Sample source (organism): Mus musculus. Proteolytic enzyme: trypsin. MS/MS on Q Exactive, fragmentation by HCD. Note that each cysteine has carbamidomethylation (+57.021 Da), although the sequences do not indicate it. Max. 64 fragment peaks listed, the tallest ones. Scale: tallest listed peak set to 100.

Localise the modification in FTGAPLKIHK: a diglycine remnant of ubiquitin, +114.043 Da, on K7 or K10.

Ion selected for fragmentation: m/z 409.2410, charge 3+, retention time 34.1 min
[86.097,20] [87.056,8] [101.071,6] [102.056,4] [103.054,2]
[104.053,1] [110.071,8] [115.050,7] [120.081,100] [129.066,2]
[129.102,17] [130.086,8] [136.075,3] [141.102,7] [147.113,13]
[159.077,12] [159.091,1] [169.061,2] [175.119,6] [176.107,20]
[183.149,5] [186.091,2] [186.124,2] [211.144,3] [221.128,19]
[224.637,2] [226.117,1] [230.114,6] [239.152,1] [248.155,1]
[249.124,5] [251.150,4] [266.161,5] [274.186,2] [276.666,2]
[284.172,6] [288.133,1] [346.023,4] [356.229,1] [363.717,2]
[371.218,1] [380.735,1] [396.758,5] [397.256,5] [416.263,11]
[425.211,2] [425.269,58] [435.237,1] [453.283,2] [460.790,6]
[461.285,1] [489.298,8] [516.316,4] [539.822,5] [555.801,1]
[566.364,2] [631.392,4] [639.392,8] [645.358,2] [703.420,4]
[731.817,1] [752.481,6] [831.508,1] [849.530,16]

K7 is the site: FTGAPLK[GG]IHK. Modification at K7 explains y(1) at 147.113, y(2) at 284.172 and y(3) at 397.256; modification at K10 does not.

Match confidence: 99%
Explained peaks:
- 86.097: immonium L/I
- 101.071: int. GA-CO
- 110.071: immonium H
- 120.081: immonium F
- 129.066: int. GA
- 129.102: y(1)-H2O
- 130.086: y(1)-NH3
- 147.113: y(1)
- 159.077: int. TG
- 183.149: int. PL-CO
- 211.144: int. PL
- 221.128: a(2)
- 226.117: int. GAP
- 230.114: int. TGA
- 249.124: b(2)
- 251.150: int. IH
- 266.161: y(2)-H2O
- 284.172: y(2)
- 288.133: b(3)-H2O
- 356.229: int. LK[GG]
- 397.256: y(3)
- 425.269: y(6)²⁺
- 453.283: int. PLK[GG]
- 460.790: y(7)²⁺
- 489.298: y(8)²⁺
- 539.822: y(9)²⁺
- 566.364: int. PLK[GG]I
- 639.392: y(4)
- 703.420: int. PLK[GG]IH
- 752.481: y(5)
- 849.530: y(6)